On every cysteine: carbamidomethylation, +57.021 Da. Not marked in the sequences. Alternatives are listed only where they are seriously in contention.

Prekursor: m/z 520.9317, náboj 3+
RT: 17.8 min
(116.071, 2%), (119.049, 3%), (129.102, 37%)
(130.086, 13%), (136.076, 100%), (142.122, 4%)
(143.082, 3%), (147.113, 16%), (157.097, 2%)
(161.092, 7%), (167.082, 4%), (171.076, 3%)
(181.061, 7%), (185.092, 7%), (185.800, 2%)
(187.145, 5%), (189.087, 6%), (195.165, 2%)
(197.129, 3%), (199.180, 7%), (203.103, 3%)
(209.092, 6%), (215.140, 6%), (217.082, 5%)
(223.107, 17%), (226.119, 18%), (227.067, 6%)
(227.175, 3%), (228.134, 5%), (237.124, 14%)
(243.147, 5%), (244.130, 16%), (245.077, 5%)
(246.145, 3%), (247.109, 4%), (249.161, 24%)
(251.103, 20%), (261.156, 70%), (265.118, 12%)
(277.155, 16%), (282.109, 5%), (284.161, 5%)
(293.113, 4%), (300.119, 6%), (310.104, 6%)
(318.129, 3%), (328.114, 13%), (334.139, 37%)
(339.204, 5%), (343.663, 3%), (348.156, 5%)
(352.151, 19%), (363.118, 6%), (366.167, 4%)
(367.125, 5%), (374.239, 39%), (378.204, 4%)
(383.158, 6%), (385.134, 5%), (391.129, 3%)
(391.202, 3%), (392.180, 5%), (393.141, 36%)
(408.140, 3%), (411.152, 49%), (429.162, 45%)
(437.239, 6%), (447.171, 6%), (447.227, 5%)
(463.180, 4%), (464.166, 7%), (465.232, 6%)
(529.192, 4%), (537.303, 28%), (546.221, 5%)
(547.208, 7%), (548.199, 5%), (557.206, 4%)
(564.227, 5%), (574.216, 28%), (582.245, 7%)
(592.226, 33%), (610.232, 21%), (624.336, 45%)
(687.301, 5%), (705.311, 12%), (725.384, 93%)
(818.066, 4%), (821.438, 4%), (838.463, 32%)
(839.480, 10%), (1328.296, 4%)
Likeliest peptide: EDTTYIITSYLNK [secure, 99%]
Precursor mass error: +0.9 ppm
Bond coverage: 10 of 12
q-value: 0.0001
Residues the ladder does not order: E1-D2
Fragment assignments: y1 at 147.113, y2 at 261.156, y3 at 374.239, y4 at 537.303, y5 at 624.336, y6 at 725.384, y7 at 838.463, b2 at 245.077, b4 at 447.171, b5 at 610.232, y1-H2O at 129.102, y1-NH3 at 130.086, y2-H2O at 243.147, y2-NH3 at 244.130, y7-NH3 at 821.438, b2-H2O at 227.067, b3-H2O at 328.114, b4-H2O at 429.162, b5-H2O at 592.226, b6-H2O at 705.311, a2 at 217.082, a3 at 318.129, internal-TS-CO at 161.092, internal-TS-H2O at 171.076, internal-TT-H2O at 185.092, internal-IT-CO at 187.145, internal-TS at 189.087, internal-IT-H2O at 197.129, internal-II-CO at 199.180, internal-TT at 203.103, internal-IT at 215.140, internal-SY-CO at 223.107, internal-II at 227.175, internal-LN at 228.134, internal-TY-CO at 237.124, internal-TY-H2O at 247.109, internal-YI-CO at 249.161, internal-SY at 251.103, internal-TY at 265.118, internal-YI at 277.155, internal-TSY-H2O at 334.139, internal-TTY-H2O at 348.156, internal-TSY at 352.151, internal-TTY at 366.167, internal-TYI at 378.204, internal-ITSY at 465.232, imm Y at 136.076

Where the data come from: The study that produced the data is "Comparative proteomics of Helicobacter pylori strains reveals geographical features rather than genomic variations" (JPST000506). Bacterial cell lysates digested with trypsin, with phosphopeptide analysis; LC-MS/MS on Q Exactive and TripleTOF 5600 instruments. Digestion: trypsin.